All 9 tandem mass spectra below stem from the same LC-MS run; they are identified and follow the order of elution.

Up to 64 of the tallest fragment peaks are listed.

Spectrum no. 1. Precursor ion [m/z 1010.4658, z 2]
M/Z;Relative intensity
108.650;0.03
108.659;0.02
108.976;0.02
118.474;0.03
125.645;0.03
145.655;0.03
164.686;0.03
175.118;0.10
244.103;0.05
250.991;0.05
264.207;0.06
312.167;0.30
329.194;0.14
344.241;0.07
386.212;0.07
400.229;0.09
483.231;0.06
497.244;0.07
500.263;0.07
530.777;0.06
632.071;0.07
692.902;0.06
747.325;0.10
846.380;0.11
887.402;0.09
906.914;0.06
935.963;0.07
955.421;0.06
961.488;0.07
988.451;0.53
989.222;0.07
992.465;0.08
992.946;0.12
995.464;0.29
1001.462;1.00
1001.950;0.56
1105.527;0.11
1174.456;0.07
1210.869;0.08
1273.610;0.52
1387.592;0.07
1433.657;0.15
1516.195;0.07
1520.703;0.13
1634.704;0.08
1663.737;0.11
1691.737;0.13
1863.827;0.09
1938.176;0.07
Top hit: ASARNSC(cam)PAGSASSTTNAPGR [probable]
Mass error: -0.9 ppm
Neutral mass: 2018.917 Da
Stretches of unproven order: A1-R4, P8-A9, G10-S11, A12-N17, P19-G20
Matched peaks: 1001.462 = precursor-H2O 2+ | 1001.950 = precursor-NH3 2+ | 1273.610 = y14 | 312.167 = y3-NH3 | 1433.657 = y15 | 329.194 = y3 | 1691.737 = b18 | 1520.703 = y16 | 1105.527 = y12 | 846.380 = b18 2+ | 175.118 = y1 | 747.325 = b7 | 887.402 = y18-NH3 2+ | 400.229 = y4 | 1634.704 = y17 | 386.212 = b4 | 961.488 = y10 | 497.244 = y5-NH3 | 500.263 = b5 | 1387.592 = b15-H2O | 483.231 = b5-NH3 | 955.421 = b10-NH3

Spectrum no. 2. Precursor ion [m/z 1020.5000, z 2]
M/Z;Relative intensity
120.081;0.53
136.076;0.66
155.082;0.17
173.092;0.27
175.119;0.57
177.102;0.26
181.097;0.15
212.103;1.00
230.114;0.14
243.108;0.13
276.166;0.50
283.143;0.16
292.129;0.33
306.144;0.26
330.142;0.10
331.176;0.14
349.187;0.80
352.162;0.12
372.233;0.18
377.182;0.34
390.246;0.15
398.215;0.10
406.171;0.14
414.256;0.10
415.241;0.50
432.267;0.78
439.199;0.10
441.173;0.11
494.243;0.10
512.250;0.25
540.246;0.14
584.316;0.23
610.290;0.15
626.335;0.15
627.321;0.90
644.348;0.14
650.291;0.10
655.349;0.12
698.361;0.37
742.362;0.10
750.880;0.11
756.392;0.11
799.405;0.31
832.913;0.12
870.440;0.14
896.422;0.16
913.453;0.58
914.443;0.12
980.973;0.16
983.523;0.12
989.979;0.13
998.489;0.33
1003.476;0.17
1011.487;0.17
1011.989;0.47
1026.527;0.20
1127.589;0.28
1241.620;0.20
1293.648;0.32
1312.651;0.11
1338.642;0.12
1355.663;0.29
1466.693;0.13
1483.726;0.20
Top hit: ATGFYQNNTLNTAPDRTR [probable]
Mass error: +1.7 ppm
Neutral mass: 2038.985 Da
Stretches of unproven order: A1-T2, Q6-A13, P14-D15
Matched peaks: 212.103 = b3-H2O | 627.321 = y5-NH3 | 349.187 = a4 | 432.267 = y3 | 136.076 = Y immonium | 913.453 = y8-NH3 | 175.119 = y1 | 120.081 = F immonium | 276.166 = y2 | 415.241 = y3-NH3 | 1011.989 = precursor-NH3 2+ | 698.361 = y6-NH3 | 377.182 = b4 | 292.129 = internal-YQ | 799.405 = y7-NH3 | 1355.663 = y12-NH3 | 1127.589 = y10-NH3 | 173.092 = b2 | 306.144 = internal-TGF | 512.250 = a5 | 1483.726 = y13-NH3 | 1241.620 = y11-NH3 | 1026.527 = y9-NH3 | 155.082 = b2-H2O | 1011.487 = precursor-H2O 2+ | 626.335 = y5-H2O | 644.348 = y5 | 540.246 = b5 | 230.114 = b3 | 406.171 = internal-YQN | 243.108 = internal-QN | 750.880 = y13 2+ | 742.362 = y13-NH3 2+ | 439.199 = internal-FYQ | 414.256 = y3-H2O | 650.291 = b6-H2O | 330.142 = internal-NNT

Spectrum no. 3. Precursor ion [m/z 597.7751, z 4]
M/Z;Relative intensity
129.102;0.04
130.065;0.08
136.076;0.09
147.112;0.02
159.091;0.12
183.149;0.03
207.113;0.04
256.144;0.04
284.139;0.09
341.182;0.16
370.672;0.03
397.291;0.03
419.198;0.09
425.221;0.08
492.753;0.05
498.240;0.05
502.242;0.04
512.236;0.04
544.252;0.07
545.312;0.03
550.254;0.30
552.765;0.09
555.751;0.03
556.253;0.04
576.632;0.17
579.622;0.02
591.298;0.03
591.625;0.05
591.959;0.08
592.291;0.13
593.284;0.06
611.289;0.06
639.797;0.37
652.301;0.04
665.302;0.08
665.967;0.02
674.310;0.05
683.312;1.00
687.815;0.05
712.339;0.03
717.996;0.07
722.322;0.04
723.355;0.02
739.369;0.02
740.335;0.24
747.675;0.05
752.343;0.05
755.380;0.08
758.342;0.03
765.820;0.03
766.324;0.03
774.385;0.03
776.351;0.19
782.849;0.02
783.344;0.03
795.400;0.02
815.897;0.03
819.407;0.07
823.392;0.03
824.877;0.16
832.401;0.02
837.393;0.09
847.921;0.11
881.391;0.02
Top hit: SVHTWEPWSSSTARESC(cam)PQR [probable]
Mass error: +0.0 ppm
Neutral mass: 2387.071 Da
Stretches of unproven order: S1-T4, A13-R20
Matched peaks: 683.312 = y12 2+ | 639.797 = y11 2+ | 550.254 = y14 3+ | 740.335 = b6 | 824.877 = y14 2+ | 159.091 = W immonium | 552.765 = y9 2+ | 419.198 = b7 2+ | 837.393 = b7 | 284.139 = internal-PW | 425.221 = b4 | 544.252 = y9-NH3 2+ | 611.289 = b5 | 674.310 = y12-H2O 2+ | 512.236 = b8 2+ | 256.144 = internal-PW-CO | 502.242 = y8 2+ | 722.322 = b6-H2O | 556.253 = b9 2+ isotope | 555.751 = b9 2+ | 712.339 = a6 | 370.672 = b6 2+

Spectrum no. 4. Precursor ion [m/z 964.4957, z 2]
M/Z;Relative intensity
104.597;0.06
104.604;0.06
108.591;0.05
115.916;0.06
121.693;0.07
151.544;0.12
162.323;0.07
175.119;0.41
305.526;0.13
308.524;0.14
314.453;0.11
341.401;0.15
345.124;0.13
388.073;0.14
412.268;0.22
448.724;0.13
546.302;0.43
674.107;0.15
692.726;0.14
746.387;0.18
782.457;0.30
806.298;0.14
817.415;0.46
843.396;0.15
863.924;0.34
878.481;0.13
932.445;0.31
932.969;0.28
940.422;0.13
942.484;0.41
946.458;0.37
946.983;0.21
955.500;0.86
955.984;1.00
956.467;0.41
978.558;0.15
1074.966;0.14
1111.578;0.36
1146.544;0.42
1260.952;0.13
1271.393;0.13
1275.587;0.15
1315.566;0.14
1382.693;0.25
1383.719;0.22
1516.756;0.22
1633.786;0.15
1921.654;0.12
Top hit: LAARLQEAEEAAETAQAR [probable]
Mass error: +0.5 ppm
Neutral mass: 1926.977 Da
Stretches of unproven order: L1-R4, L5-Q6, A8-E9, A12-E13, T14-A17
Matched peaks: 955.984 = precursor-NH3 2+ | 955.500 = precursor-H2O 2+ | 817.415 = y8 | 546.302 = y5 | 1146.544 = y11 | 175.119 = y1 | 946.458 = y9 | 1111.578 = b10 | 863.924 = y16-NH3 2+ | 782.457 = b7 | 1382.693 = b13 | 412.268 = b4 | 746.387 = y7 | 1275.587 = y12

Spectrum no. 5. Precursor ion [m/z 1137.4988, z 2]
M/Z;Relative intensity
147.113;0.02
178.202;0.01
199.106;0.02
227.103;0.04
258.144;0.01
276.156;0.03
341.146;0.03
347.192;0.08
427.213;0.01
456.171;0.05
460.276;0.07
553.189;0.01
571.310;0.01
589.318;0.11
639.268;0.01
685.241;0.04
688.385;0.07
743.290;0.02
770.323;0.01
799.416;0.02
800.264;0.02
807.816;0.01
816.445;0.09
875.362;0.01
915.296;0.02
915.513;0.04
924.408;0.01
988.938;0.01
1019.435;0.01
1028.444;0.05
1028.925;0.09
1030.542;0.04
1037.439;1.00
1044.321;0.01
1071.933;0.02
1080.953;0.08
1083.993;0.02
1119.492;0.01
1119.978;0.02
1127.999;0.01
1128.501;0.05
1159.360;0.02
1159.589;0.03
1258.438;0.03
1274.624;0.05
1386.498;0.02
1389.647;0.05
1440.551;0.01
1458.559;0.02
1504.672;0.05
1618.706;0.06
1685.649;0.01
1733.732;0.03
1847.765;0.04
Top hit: LSPENDNDDDEDVQVELAEK [secure]
Mass error: +0.5 ppm
Neutral mass: 2272.983 Da
Stretches of unproven order: P3-E4
Matched peaks: 1037.439 = y18 2+ | 589.318 = y5 | 1028.925 = y18-NH3 2+ | 816.445 = y7 | 1080.953 = y19 2+ | 347.192 = y3 | 688.385 = y6 | 460.276 = y4 | 1618.706 = y14 | 1128.501 = precursor-H2O 2+ | 456.171 = internal-PEND | 1504.672 = y13 | 1028.444 = y18-H2O 2+ | 1274.624 = y11 | 1389.647 = y12 | 915.513 = y8 | 1030.542 = y9 | 685.241 = internal-PENDND | 227.103 = internal-PE | 1847.765 = y16 | 1159.589 = y10 | 1733.732 = y15 | 276.156 = y2 | 341.146 = internal-PEN | 147.113 = y1 | 1458.559 = b13 | 199.106 = internal-PE-CO | 799.416 = y7-NH3 | 258.144 = y2-H2O | 427.213 = b4 | 571.310 = y5-H2O | 639.268 = b6-NH3 | 1440.551 = b13-H2O | 770.323 = b7

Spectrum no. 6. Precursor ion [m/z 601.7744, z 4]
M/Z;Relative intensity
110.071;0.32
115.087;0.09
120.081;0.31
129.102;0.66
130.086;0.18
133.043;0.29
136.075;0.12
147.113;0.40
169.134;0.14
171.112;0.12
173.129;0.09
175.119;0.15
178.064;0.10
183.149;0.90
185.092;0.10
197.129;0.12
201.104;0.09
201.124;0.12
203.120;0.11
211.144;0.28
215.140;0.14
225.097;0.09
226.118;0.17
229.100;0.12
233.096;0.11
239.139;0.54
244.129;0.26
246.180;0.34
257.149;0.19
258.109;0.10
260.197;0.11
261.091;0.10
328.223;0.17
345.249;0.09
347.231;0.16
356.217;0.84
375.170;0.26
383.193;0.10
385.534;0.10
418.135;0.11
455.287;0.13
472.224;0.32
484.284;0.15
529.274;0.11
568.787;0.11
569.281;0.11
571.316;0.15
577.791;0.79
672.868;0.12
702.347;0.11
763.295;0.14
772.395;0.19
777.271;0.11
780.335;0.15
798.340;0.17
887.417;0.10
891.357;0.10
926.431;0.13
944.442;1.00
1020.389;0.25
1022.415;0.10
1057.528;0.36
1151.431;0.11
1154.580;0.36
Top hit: KDPMMC(cam)QEMVPLGDSNSHSLK [secure]
Mass error: -0.3 ppm
Neutral mass: 2403.068 Da
Stretches of unproven order: K1-D2, P3-M4, M5-C6, S15-N16
Matched peaks: 944.442 = y9 | 183.149 = internal-PL-CO | 577.791 = y11 2+ | 129.102 = y1-H2O | 147.113 = y1 | 1154.580 = y11 | 1057.528 = y10 | 110.071 = H immonium | 472.224 = b4 | 133.043 = C(cam) immonium | 211.144 = internal-PL | 244.129 = b2 | 1020.389 = b8 | 772.395 = y7 | 130.086 = y1-NH3 | 226.118 = b2-H2O | 347.231 = y3 | 571.316 = y5 | 484.284 = y4 | 169.134 = internal-VP-CO | 763.295 = b6 | 926.431 = y9-H2O | 229.100 = internal-PM | 171.112 = internal-LG | 197.129 = internal-VP | 201.124 = internal-SL | 568.787 = y11-H2O 2+ | 1151.431 = b9 | 529.274 = y10 2+ | 777.271 = internal-PMMC(cam)QE | 260.197 = y2 | 569.281 = y11-NH3 2+ | 233.096 = internal-EM-CO | 383.193 = internal-PLGD | 891.357 = b7 | 261.091 = internal-EM | 385.534 = y11 3+ | 887.417 = y8 | 258.109 = internal-QE | 201.104 = internal-PM-CO | 173.129 = internal-SL-CO | 225.097 = internal-SH

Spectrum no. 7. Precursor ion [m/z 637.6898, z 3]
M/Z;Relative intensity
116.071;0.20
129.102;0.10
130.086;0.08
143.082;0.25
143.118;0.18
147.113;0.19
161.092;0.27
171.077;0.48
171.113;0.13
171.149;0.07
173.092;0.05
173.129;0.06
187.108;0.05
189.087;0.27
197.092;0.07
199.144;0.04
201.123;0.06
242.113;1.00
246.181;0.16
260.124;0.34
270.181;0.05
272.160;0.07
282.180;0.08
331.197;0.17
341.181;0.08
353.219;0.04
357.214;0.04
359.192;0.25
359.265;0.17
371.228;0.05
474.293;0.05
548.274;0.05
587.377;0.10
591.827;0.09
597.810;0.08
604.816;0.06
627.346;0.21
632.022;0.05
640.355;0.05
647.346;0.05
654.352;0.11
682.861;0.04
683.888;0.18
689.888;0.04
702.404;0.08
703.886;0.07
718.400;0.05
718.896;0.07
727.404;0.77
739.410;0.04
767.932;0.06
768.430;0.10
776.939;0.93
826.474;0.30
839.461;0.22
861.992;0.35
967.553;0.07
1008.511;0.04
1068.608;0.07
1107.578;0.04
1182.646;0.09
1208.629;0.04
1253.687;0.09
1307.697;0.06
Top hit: STAVVSLANTKHDLDLVK [secure]
Mass error: +0.1 ppm
Neutral mass: 1910.048 Da
Stretches of unproven order: S1-T2
Matched peaks: 242.113 = b3-H2O | 776.939 = y14 2+ | 727.404 = y13 2+ | 171.077 = b2-H2O | 861.992 = y16 2+ | 260.124 = b3 | 826.474 = y15 2+ | 189.087 = b2 | 161.092 = a2 | 359.192 = b4 | 839.461 = y7 | 627.346 = y11 2+ | 147.113 = y1 | 143.118 = internal-AV-CO | 683.888 = y12 2+ | 331.197 = a4 | 359.265 = y3 | 246.181 = y2 | 171.113 = internal-AV | 587.377 = y5 | 768.430 = y14-NH3 2+ | 129.102 = y1-H2O | 1253.687 = y11 | 1182.646 = y10 | 591.827 = y10 2+ | 341.181 = b4-H2O | 702.404 = y6 | 130.086 = y1-NH3 | 171.149 = internal-VV-CO | 967.553 = y8 | 1068.608 = y9 | 272.160 = internal-TAV | 718.896 = y13-NH3 2+ | 767.932 = y14-H2O 2+ | 173.129 = internal-SL-CO | 201.123 = internal-SL | 173.092 = internal-TA | 371.228 = internal-TAVV | 474.293 = y4 | 270.181 = internal-AVV | 187.108 = internal-VS | 718.400 = y13-H2O 2+ | 199.144 = internal-VV | 357.214 = internal-AVVS

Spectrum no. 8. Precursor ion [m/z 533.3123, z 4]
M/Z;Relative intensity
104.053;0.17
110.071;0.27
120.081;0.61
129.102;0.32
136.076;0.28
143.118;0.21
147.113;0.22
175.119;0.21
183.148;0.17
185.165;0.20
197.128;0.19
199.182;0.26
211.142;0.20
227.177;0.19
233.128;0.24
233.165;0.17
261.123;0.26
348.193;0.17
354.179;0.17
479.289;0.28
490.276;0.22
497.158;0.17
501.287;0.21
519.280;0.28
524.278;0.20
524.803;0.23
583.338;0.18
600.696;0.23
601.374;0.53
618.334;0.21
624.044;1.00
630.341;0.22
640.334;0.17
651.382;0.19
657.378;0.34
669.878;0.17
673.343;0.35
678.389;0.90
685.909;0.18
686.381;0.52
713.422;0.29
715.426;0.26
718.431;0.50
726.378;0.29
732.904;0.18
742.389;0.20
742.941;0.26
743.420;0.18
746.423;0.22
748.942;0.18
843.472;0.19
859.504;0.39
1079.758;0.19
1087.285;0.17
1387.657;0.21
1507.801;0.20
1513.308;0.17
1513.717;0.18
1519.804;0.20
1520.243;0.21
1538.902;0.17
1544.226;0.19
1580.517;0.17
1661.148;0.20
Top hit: PYALLHPHPLRYLLLSAR [probable]
Mass error: -2.9 ppm
Neutral mass: 2129.220 Da
Stretches of unproven order: P1-Y2, A3-H6, P7-H8, P9-A17
Matched peaks: 624.044 = y16 3+ | 601.374 = y10 2+ | 718.431 = y12 2+ | 136.076 = Y immonium | 479.289 = y12 3+ | 110.071 = H immonium | 261.123 = b2 | 233.128 = a2 | 175.119 = y1 | 348.193 = b6 2+

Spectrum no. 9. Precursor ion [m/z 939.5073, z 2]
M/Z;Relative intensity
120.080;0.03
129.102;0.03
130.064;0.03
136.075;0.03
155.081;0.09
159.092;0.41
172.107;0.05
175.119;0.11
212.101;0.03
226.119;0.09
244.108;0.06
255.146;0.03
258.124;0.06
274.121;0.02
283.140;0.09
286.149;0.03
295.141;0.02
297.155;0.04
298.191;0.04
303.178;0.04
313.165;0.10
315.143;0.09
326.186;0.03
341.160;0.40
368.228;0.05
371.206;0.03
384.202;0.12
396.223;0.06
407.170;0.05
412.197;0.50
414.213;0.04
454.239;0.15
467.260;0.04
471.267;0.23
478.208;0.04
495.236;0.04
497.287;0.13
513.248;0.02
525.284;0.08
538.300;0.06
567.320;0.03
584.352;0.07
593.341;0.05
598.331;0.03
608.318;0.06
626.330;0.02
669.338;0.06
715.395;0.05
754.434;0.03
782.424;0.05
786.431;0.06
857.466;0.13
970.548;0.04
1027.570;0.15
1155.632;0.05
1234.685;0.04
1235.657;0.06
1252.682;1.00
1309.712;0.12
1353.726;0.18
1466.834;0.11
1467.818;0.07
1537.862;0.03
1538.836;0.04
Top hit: PGWALTPQGLAAMLPAQR [secure]
Mass error: +1.0 ppm
Neutral mass: 1877.000 Da
Stretches of unproven order: P1-G2, P15-A16
Matched peaks: 1252.682 = y12 | 412.197 = b4 | 159.092 = W immonium | 341.160 = b3 | 471.267 = y4 | 1353.726 = y13 | 1027.570 = y10 | 454.239 = y4-NH3 | 497.287 = a5 | 857.466 = y8 | 384.202 = a4 | 175.119 = y1 | 1466.834 = y14 | 313.165 = a3 | 315.143 = internal-GWA | 283.140 = internal-PQG | 155.081 = b2 | 226.119 = internal-PQ | 525.284 = b5 | 584.352 = y5 | 786.431 = y7 | 258.124 = internal-WA | 396.223 = internal-PQGL | 608.318 = b6-H2O | 1235.657 = y12-NH3 | 244.108 = internal-GW | 538.300 = internal-PQGLAA | 1155.632 = y11 | 715.395 = y6 | 970.548 = y9 | 297.155 = internal-PAQ | 303.178 = y2 | 467.260 = internal-PQGLA | 1537.862 = y15 | 598.331 = a6 | 371.206 = internal-WAL | 286.149 = y2-NH3 | 567.320 = y5-NH3 | 626.330 = b6 | 274.121 = internal-AAM

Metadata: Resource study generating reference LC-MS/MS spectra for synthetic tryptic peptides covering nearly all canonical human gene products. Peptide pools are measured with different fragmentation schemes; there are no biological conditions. Recorded for this sample: run type: standard. Note that fragmentation was by HCD. Material: synthetic peptides.